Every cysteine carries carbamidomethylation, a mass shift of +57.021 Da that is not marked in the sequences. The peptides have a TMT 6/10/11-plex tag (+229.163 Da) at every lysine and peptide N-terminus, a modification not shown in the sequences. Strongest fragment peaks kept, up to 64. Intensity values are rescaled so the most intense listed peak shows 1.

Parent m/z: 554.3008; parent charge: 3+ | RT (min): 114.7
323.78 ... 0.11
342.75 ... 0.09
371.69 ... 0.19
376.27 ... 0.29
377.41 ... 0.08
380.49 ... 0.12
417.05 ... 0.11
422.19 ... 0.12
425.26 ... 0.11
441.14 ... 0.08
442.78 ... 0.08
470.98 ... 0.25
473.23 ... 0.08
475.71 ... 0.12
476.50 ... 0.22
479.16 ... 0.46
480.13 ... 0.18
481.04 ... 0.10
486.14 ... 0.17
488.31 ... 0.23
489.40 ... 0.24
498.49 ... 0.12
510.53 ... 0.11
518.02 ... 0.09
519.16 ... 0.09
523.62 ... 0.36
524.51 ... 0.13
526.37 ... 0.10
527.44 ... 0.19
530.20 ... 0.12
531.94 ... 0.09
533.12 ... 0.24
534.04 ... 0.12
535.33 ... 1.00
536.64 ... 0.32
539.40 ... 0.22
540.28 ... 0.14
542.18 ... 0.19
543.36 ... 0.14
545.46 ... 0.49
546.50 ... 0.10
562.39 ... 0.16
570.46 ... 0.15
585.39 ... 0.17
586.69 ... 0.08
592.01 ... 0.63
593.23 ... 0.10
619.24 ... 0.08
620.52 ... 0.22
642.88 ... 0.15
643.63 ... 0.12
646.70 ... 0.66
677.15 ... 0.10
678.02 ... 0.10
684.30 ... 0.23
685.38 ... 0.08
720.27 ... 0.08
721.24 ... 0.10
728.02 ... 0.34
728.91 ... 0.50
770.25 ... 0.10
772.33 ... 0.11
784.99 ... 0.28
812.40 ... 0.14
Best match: LELVQQELGSCR
Assignment confidence: 0.99
Elemental formula: C67[13C]4H122N19[15N]O23S
Calculated mass: 1659.8817 Da
Precursor mass error: -0.7 ppm
Bonds covered: 7 of 11
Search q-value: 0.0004
Protein match: AN1-type zinc finger protein 3 (ZFAND3, Q9H8U3)
Species: Homo sapiens
Neutral mass: 1659.881 Da
Ions assigned:
323.78 ... 0.11 (?)
342.75 ... 0.09 (?)
371.69 ... 0.19 (?)
376.27 ... 0.29 (?)
377.41 ... 0.08 (?)
380.49 ... 0.12 (?)
417.05 ... 0.11 (?)
422.19 ... 0.12 (y3)
425.26 ... 0.11 (y7++)
441.14 ... 0.08 (?)
442.78 ... 0.08 (?)
470.98 ... 0.25 (b6++)
473.23 ... 0.08 (?)
475.71 ... 0.12 (?)
476.50 ... 0.22 (?)
479.16 ... 0.46 (y4)
480.13 ... 0.18 (y4 13C)
481.04 ... 0.10 (?)
486.14 ... 0.17 (?)
488.31 ... 0.23 (?)
489.40 ... 0.24 (y8++)
498.49 ... 0.12 (?)
510.53 ... 0.11 (?)
518.02 ... 0.09 (?)
519.16 ... 0.09 (?)
523.62 ... 0.36 (?)
524.51 ... 0.13 (?)
526.37 ... 0.10 (?)
527.44 ... 0.19 (?)
530.20 ... 0.12 (?)
531.94 ... 0.09 (?)
533.12 ... 0.24 (?)
534.04 ... 0.12 (?)
535.33 ... 1.00 (b7++)
536.64 ... 0.32 (?)
539.40 ... 0.22 (?)
540.28 ... 0.14 (?)
542.18 ... 0.19 (?)
543.36 ... 0.14 (?)
545.46 ... 0.49 (?)
546.50 ... 0.10 (?)
562.39 ... 0.16 (?)
570.46 ... 0.15 (?)
585.39 ... 0.17 (b3)
586.69 ... 0.08 (?)
592.01 ... 0.63 (b8++ or y5)
593.23 ... 0.10 (?)
619.24 ... 0.08 (?)
620.52 ... 0.22 (b9++)
642.88 ... 0.15 (?)
643.63 ... 0.12 (?)
646.70 ... 0.66 (?)
677.15 ... 0.10 (?)
678.02 ... 0.10 (?)
684.30 ... 0.23 (b4)
685.38 ... 0.08 (b4 13C)
720.27 ... 0.08 (?)
721.24 ... 0.10 (y6)
728.02 ... 0.34 (?)
728.91 ... 0.50 (?)
770.25 ... 0.10 (?)
772.33 ... 0.11 (?)
784.99 ... 0.28 (?)
812.40 ... 0.14 (b5)

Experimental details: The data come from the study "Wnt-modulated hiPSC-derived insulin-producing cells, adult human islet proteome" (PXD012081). The sample was taken from Homo sapiens. Sample details: run type: fraction series; material: hiPSC-derived pancreatic endocrine cells and adult pancreatic islets (mixed in TMT pool); extract: basic pH reversed-phase peptide fraction. Peptides were generated by digestion with trypsin. The instrument in this experiment was Orbitrap Fusion; ions were fragmented by CID. Fragment m/z values are accurate only to about 0.5.